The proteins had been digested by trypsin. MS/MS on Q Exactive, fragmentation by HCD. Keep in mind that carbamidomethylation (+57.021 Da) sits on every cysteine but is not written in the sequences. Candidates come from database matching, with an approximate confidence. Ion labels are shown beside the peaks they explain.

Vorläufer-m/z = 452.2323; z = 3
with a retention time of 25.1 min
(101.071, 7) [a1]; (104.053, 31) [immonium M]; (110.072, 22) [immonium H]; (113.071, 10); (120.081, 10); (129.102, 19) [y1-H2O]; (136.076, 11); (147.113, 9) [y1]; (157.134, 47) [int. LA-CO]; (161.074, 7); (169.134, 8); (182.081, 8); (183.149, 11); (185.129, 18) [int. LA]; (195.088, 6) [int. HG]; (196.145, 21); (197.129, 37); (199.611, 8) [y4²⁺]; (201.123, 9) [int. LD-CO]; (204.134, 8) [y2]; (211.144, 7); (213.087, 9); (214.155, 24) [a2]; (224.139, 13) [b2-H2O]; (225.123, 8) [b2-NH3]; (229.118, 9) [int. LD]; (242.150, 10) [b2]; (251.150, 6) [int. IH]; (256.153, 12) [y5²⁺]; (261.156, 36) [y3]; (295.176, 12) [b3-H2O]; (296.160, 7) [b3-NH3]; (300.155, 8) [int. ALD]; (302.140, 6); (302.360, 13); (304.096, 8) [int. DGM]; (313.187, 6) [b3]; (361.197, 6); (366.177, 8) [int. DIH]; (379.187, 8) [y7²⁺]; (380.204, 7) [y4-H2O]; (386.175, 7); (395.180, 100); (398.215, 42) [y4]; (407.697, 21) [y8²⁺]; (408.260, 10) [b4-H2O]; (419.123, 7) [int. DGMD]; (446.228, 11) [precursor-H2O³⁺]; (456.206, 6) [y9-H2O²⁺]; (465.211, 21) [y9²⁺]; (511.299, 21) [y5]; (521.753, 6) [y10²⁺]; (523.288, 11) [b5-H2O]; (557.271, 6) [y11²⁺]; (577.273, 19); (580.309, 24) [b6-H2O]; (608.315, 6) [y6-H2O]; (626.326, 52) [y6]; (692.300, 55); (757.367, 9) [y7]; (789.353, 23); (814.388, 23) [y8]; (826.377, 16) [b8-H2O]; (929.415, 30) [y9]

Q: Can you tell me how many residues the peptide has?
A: Length: 13 residues.

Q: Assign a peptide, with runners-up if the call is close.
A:
- QLALDGMDIHGGK (confidence 0.99)

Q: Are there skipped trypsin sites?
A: Zero missed sites.

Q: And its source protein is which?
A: Acyl-coenzyme A dehydrogenase (yafH, A0A378K5Q8), residues 465 to 477; number of other genes with the same peptide: 5.